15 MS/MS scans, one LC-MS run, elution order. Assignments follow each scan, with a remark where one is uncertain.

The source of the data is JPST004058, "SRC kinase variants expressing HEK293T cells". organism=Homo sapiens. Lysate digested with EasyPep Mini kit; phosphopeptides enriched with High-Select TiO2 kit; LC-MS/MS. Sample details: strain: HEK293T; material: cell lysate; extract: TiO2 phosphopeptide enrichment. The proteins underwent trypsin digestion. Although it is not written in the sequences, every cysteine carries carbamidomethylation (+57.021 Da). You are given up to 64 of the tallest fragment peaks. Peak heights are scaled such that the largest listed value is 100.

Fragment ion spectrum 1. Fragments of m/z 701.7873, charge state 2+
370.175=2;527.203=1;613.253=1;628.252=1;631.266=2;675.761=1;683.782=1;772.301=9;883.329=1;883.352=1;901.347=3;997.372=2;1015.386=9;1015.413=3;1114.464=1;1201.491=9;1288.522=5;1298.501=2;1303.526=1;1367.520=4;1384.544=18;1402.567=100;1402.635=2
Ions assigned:
| m/z | ion |
|---|---|
| 370.175 | b4-18 |
| 527.203 | y3 |
| 613.253 | b6-18 |
| 628.252 | y4 |
| 631.266 | b6 |
| 772.301 | y6 |
| 883.329 | y7-18 |
| 901.347 | y7 |
| 997.372 | y8-18 |
| 1015.386 | y8 |
| 1114.464 | y9 |
| 1201.491 | y10 |
| 1288.522 | y11 |
| 1402.567 | precursor |
Best match: NSSVNEGSTY(+79.97)HK 99%
Calculated mass: 1401.5562 Da; Precursor error: +2.7 ppm; Share of listed intensity explained: 82%; From protein: Protein phosphatase 1 regulatory subunit 12A (PPP1R12A, O14974); Residues the ladder does not order: G7-S8, Y10-K12

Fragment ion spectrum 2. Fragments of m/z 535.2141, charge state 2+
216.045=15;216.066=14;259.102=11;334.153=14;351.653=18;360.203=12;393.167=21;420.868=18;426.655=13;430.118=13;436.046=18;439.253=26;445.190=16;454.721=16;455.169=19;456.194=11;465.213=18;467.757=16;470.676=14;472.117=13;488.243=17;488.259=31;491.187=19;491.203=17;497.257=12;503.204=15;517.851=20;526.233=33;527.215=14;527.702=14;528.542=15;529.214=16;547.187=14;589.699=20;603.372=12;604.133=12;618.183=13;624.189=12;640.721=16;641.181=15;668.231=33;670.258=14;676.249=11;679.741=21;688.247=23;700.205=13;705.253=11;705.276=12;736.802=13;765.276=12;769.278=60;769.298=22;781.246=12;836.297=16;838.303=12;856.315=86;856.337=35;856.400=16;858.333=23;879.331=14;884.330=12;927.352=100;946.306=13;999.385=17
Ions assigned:
| m/z | ion |
|---|---|
| 455.169 | y7-18(2+) |
| 491.187 | y8-17(2+) |
| 668.231 | y4 |
| 769.278 | y5 |
| 838.303 | y6-18 |
| 856.315 | y6 |
| 927.352 | y7 |
Best match: AAASTDY(+79.97)YK 60% / AAASTDYY(+79.97)K 35%
Localization is not certain.
From protein: Pyruvate dehydrogenase E1 component subunit alpha, somatic form, mitochondrial (PDHA1, P08559)

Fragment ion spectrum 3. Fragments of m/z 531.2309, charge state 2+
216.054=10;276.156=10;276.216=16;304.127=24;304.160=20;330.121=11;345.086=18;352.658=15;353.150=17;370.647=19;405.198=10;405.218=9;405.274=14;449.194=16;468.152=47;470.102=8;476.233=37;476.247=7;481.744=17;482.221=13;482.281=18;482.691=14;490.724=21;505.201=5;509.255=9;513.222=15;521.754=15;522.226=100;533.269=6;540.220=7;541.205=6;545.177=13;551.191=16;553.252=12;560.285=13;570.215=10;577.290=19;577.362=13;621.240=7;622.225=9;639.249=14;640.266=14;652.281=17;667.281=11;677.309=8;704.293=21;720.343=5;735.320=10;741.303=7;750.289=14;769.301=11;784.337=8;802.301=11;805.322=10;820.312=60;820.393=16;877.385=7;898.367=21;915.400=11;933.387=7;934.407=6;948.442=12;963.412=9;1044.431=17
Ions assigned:
| m/z | ion |
|---|---|
| 276.156 | y2 |
| 405.198 | y3 |
| 468.152 | b3-17 |
| 476.233 | y4 |
| 522.226 | precursor-18(2+) |
| 577.290 | y5 |
| 639.249 | b5-18 |
| 802.301 | y6-18 |
| 820.312 | y6 |
| 915.400 | y7-18 |
| 933.387 | y7 |
Best match: QIY(+79.97)TAEEK 99%
Calculated mass: 1060.4478 Da; Precursor error: -0.5 ppm; Share of listed intensity explained: 33%; From protein: Structural maintenance of chromosomes protein 5 (SMC5, Q8IY18); Residues the ladder does not order: E7-K8

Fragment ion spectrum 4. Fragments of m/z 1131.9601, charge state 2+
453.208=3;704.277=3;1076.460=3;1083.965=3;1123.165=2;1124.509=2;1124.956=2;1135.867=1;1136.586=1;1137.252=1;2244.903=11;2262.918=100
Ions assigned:
| m/z | ion |
|---|---|
| 704.277 | b6 |
| 2262.918 | precursor |
Best match: ESDKEDGRES(+79.97)PSYDTPSQR 20% / ESDKEDGRESPSYDT(+79.97)PSQR 15% / ESDKEDGRESPSY(+79.97)DTPSQR 10% / ESDKEDGRESPS(+79.97)YDTPSQR 5%
Localization is not certain.

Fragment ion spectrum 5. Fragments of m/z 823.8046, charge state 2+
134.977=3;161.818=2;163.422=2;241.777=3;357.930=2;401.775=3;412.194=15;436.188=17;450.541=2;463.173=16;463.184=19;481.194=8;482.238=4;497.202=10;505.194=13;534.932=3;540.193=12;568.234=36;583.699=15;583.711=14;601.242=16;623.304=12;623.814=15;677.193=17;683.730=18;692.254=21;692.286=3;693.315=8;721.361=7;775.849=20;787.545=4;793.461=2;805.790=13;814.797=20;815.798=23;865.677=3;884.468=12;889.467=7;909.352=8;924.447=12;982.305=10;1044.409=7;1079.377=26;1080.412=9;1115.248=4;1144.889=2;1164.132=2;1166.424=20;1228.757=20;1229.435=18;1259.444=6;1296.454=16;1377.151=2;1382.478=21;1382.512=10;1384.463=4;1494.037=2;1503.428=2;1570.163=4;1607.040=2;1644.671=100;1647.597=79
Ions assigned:
| m/z | ion |
|---|---|
| 463.184 | b4-18 |
| 481.194 | b4 |
| 540.193 | y8(2+) |
| 568.234 | b5 |
| 583.711 | y9(2+) |
| 814.797 | precursor-18(2+) |
| 982.305 | y7 |
| 1079.377 | y8 |
| 1166.424 | y9 |
| 1382.478 | y11 |
Best match: TYSESPY(+79.97)DTDCTK 85%
Calculated mass: 1645.5855 Da; Precursor error: +5.6 ppm; Share of listed intensity explained: 23%; From protein: Coiled-coil domain-containing protein 186 (CCDC186, Q7Z3E2); Residues the ladder does not order: T1-Y2, S3-E4, Y7-K13

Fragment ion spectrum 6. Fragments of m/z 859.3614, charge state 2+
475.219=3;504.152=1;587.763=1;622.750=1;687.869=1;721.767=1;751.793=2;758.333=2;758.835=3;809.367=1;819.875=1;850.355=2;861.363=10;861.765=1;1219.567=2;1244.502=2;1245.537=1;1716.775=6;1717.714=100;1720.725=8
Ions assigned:
| m/z | ion |
|---|---|
| 475.219 | b5 |
| 758.333 | y12(2+) |
| 758.835 | y12(2+) iso1 |
| 850.355 | precursor-18(2+) |
| 1717.714 | precursor |
Best match: SDSGKPY(+79.97)YYNSQTK 25% / SDSGKPYYYNS(+79.97)QTK 10% / SDSGKPYY(+79.97)YNSQTK 10% / SDSGKPYYY(+79.97)NSQTK 5%
Localization is not certain.

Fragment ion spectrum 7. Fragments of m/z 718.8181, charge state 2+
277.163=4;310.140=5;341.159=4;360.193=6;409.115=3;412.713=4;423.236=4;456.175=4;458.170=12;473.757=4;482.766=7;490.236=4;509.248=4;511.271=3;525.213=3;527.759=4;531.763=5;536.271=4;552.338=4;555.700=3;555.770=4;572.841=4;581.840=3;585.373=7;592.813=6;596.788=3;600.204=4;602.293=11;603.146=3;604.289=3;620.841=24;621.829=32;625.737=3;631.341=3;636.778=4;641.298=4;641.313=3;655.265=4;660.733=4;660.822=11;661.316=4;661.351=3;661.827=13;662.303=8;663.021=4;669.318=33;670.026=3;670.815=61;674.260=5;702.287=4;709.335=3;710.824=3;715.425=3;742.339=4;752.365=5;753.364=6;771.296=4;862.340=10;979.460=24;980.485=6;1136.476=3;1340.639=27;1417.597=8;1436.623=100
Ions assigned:
| m/z | ion |
|---|---|
| 360.193 | b3-98 |
| 458.170 | b3 |
| 490.236 | y8(2+) |
| 753.364 | y6 |
| 771.296 | b6 |
| 979.460 | y8 |
| 1436.623 | precursor |
Best match: YIT(+79.97)PESS(+79.97)PVRK 65% / Y(+79.97)ITPESS(+79.97)PVRK 20% / YIT(+79.97)PES(+79.97)SPVRK 5%
Localization is not certain.
From protein: TBC1 domain family member 16 (TBC1D16, Q8TBP0)

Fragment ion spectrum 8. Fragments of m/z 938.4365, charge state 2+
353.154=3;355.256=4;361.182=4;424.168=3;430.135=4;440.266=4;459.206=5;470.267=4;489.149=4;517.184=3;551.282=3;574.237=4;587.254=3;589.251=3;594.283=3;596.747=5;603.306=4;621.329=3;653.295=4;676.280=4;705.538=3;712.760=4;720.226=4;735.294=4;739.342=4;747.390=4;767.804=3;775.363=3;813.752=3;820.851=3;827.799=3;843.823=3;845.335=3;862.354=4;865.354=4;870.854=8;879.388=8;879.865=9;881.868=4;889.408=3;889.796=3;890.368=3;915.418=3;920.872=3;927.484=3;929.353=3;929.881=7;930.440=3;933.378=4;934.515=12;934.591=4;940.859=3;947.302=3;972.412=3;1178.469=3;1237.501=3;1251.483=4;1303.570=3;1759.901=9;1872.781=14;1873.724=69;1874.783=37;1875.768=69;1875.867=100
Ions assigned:
| m/z | ion |
|---|---|
| 440.266 | y4 |
| 594.283 | b7-18 |
| 775.363 | b8 |
| 934.515 | y9 |
| 1875.867 | precursor |
Best match: GPASTPTYS(+79.97)PAPTQPAPR 60% / SHQECT(+79.97)GKIGGRGRPR 5%
More than one peptide fits the precursor and some of the fragments.

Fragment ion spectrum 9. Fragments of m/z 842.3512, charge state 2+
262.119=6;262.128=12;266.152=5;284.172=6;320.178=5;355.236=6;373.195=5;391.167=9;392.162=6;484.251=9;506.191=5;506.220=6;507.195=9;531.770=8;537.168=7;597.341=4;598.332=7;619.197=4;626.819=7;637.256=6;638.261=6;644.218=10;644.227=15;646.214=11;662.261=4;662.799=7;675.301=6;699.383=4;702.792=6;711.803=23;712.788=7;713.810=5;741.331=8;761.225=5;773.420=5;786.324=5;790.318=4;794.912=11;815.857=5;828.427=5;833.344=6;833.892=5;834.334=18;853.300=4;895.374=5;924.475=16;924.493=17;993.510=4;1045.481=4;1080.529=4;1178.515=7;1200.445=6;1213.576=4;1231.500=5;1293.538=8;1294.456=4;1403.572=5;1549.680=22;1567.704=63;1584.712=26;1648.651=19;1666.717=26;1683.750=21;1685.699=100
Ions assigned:
| m/z | ion |
|---|---|
| 262.119 | b2 |
| 284.172 | y2 |
| 391.167 | b3 |
| 484.251 | y4 |
| 506.191 | b4 |
| 597.341 | y5 |
| 638.261 | y11-18(2+) |
| 662.799 | y12-98(2+) |
| 702.792 | y12-18(2+) |
| 711.803 | y12(2+) |
| 833.344 | precursor-18(2+) |
| 924.475 | y8 |
| 993.510 | y9-98 |
| 1080.529 | y10-98 |
| 1178.515 | y10 |
| 1200.445 | b10 |
| 1231.500 | b11-98 |
| 1293.538 | y11 |
Best match: NFEDSS(+79.97)PETLEAHK 90% / NFEDS(+79.97)SPETLEAHK 10%
Localization is not certain.
Calculated mass: 1682.6825 Da; Precursor error: +3.2 ppm; Share of listed intensity explained: 20%; From protein: Importin-11 (IPO11, Q9UI26); Residues the ladder does not order: N1-F2, S5-S6, P7-T9, E11-A12, H13-K14

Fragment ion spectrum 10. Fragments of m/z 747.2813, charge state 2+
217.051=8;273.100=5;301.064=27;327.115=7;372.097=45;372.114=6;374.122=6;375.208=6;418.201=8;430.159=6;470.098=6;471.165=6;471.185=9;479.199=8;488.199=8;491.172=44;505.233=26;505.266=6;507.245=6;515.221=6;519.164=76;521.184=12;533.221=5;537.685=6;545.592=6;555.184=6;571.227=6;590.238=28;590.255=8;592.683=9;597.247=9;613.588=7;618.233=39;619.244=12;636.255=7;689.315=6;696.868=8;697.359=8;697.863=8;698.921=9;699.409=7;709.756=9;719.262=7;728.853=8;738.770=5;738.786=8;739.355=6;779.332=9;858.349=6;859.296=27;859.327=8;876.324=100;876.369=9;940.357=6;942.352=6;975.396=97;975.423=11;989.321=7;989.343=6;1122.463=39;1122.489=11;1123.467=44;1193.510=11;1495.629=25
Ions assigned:
| m/z | ion |
|---|---|
| 301.064 | b2 |
| 372.097 | b3 |
| 418.201 | y3 |
| 430.159 | y6-17(2+) |
| 471.165 | VQY(+79.97) internal |
| 479.199 | y7-18(2+) |
| 488.199 | y7(2+) |
| 491.172 | a4 |
| 505.233 | y4 |
| 519.164 | b4 |
| 590.238 | a5 |
| 597.247 | y9(2+) |
| 618.233 | b5 |
| 709.756 | y10-18(2+) |
| 738.770 | precursor-17(2+) |
| 859.296 | y6-17 |
| 876.324 | y6 |
| 975.396 | y7 |
| 989.321 | b7 |
| 1122.463 | y8 |
| 1123.467 | y8 iso1 |
| 1193.510 | y9 |
Best match: GY(+79.97)AFVQY(+79.97)SNER 99%
Calculated mass: 1492.5425 Da; Precursor error: +3.7 ppm; Share of listed intensity explained: 67%; From protein: RNA-binding protein Raly (RALY, Q9UKM9); Residues the ladder does not order: G1-Y2, Q6-Y7, N9-R11

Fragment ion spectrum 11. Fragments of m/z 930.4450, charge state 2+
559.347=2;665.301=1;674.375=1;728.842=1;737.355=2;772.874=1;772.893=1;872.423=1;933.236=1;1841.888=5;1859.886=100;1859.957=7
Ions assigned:
| m/z | ion |
|---|---|
| 559.347 | y5 |
| 674.375 | y6 |
| 728.842 | y12-17(2+) |
| 737.355 | y12(2+) |
| 772.874 | y13(2+) |
| 1859.886 | precursor |
Best match: VTDAPTY(+79.97)TTRDELVAK 45% / VTDAPTYT(+79.97)TRDELVAK 15% / VTDAPTYTT(+79.97)RDELVAK 15% / VTDAPT(+79.97)YTTRDELVAK 10%
Localization is not certain.
From protein: CDKN2A-interacting protein (CDKN2AIP, Q9NXV6)

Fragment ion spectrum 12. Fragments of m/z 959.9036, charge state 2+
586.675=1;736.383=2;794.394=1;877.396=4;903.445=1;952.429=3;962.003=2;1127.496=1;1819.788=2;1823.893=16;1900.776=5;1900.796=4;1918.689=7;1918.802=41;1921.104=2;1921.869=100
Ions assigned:
| m/z | ion |
|---|---|
| 1127.496 | y10 |
| 1918.802 | precursor |
Best match: ERDFEDPY(+79.97)NGPGSSLR 45% / ERDFEDPYNGPGS(+79.97)SLR 10% / ERDFEDPYNGPGSS(+79.97)LR 5%
Localization is not certain.

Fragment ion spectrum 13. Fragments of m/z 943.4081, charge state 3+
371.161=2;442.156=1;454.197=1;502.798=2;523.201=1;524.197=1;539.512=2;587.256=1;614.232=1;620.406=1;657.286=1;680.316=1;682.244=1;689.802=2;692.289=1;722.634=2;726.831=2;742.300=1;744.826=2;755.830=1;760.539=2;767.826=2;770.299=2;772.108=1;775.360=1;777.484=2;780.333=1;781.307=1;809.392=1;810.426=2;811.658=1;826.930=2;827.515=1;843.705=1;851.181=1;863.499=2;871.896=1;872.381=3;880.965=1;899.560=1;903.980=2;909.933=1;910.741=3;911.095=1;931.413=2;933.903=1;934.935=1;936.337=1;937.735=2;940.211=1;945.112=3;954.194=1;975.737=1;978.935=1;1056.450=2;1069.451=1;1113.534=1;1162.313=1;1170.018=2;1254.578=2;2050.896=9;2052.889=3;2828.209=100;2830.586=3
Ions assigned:
| m/z | ion |
|---|---|
| 371.161 | b4-18 |
| 910.741 | precursor-98(3+) |
| 933.903 | y16(2+) |
| 937.735 | precursor-17(3+) |
| 1069.451 | y19(2+) |
| 1170.018 | y21(2+) |
| 2050.896 | y18 |
| 2828.209 | precursor |
Best match: VDSSTNSSPSPQQSESLS(+79.97)PAHTSDFR 15% / VDSSTNSSPSPQQSESLSPAHTS(+79.97)DFR 15% / VDSSTNSSPSPQQSES(+79.97)LSPAHTSDFR 10% / VDSSTNSSPSPQQS(+79.97)ESLSPAHTSDFR 10%
Localization is not certain.

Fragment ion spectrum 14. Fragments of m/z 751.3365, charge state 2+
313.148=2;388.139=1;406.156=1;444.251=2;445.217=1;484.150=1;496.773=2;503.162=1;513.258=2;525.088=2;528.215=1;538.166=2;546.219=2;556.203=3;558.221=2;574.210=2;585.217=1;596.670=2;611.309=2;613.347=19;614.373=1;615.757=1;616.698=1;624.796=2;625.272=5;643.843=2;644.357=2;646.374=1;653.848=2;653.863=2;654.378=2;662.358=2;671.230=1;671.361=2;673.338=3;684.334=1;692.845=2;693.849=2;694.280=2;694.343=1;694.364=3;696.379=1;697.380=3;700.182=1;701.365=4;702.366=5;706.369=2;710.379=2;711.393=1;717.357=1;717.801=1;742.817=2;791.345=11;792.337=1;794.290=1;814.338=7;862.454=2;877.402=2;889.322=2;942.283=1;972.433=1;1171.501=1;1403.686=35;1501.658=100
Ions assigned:
| m/z | ion |
|---|---|
| 444.251 | b4 |
| 613.347 | y5 |
| 625.272 | b5 |
| 742.817 | precursor-17(2+) |
| 791.345 | b7-98 |
| 877.402 | y7 |
| 889.322 | b7 |
| 1501.658 | precursor |
Best match: SLSRT(+79.97)PS(+79.97)PPPFR 60% / S(+79.97)LSRTPS(+79.97)PPPFR 15% / SLS(+79.97)RTPS(+79.97)PPPFR 10%
Localization is not certain.
From protein: Arginine/serine-rich coiled-coil protein 2 (RSRC2, Q7L4I2)

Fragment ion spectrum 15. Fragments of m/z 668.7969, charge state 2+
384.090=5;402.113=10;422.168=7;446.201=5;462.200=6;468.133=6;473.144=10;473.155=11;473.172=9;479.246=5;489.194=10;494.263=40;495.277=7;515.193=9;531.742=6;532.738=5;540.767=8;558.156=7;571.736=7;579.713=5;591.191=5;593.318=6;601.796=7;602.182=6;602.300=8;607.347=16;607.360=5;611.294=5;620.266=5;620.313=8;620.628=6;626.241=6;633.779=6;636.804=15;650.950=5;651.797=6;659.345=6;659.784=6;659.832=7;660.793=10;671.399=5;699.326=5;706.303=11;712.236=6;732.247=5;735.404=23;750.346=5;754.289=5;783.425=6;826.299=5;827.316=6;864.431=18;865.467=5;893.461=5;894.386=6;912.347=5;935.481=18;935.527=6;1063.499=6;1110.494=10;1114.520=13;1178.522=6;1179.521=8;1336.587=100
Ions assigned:
| m/z | ion |
|---|---|
| 384.090 | b3-18 |
| 402.113 | b3 |
| 473.144 | b4 |
| 494.263 | y4 |
| 602.182 | b5 |
| 607.347 | y5 |
| 659.784 | precursor-18(2+) |
| 712.236 | b6-18 |
| 735.404 | y6 |
| 826.299 | b7-17 |
| 912.347 | b8-18 |
| 935.481 | y8 |
| 1114.520 | y9-64 |
| 1178.522 | y9 |
| 1336.587 | precursor |
Best match: ASY(+79.97)AEQLSM(+15.99)LK 99%
Calculated mass: 1335.5782 Da; Precursor error: +0.8 ppm; Share of listed intensity explained: 44%; From protein: Nuclear mitotic apparatus protein 1 (NUMA1, Q14980); Residues the ladder does not order: A1-S2, S8-K11